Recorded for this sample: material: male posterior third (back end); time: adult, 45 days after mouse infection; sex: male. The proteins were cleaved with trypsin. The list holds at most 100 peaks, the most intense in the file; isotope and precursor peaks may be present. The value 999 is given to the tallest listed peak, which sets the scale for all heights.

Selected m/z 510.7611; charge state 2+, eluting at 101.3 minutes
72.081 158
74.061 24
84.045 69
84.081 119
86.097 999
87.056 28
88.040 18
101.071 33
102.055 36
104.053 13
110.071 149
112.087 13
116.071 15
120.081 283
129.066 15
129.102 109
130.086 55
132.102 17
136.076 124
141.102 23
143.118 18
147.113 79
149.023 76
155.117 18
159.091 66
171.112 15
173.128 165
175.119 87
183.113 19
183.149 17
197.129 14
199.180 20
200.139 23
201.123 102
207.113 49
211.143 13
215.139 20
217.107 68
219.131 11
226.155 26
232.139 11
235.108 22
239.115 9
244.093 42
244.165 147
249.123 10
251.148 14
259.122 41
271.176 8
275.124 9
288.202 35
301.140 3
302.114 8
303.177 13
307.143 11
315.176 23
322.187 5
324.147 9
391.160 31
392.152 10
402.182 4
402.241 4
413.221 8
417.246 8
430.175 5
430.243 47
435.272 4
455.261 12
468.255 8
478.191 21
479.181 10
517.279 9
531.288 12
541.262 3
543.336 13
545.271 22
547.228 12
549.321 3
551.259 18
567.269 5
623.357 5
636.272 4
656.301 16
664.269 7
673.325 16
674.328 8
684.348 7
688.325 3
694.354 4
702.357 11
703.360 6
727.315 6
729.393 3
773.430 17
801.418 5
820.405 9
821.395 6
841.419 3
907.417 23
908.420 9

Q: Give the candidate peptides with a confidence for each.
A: ISFQDWPK, 0.99

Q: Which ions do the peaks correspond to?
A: {"84.045": "immonium Q-NH3", "84.081": "immonium K-NH3", "86.097": "immonium L/I", "88.040": "immonium D", "101.071": "immonium Q", "120.081": "immonium F", "129.102": "y1-H2O", "130.086": "y1-NH3", "147.113": "y1", "159.091": "immonium W", "173.128": "a2", "183.113": "b2-H2O", "201.123": "b2", "207.113": "internal SF-CO", "226.155": "y2-H2O", "235.108": "internal SF", "244.093": "internal QD", "244.165": "y2", "302.114": "internal DW", "391.160": "internal FQD", "402.182": "y6-NH3++", "413.221": "y3-NH3", "430.243": "y3", "478.191": "internal SFQD", "545.271": "y4", "656.301": "y5-NH3", "673.325": "y5", "674.328": "y5 13C", "820.405": "y6", "907.417": "y7", "908.420": "y7 13C"}

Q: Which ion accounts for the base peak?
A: The ion immonium L/I gives the peak at m/z 86.097; it corresponds to the immonium ion of leucine or isoleucine.

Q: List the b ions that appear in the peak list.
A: b2.

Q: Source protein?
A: Glutathione S-transferase class-mu 28 kDa isozyme (GST28, P09792), residues 36 to 43; it is shared, with other genes numbering 2.

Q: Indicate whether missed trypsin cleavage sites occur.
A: No.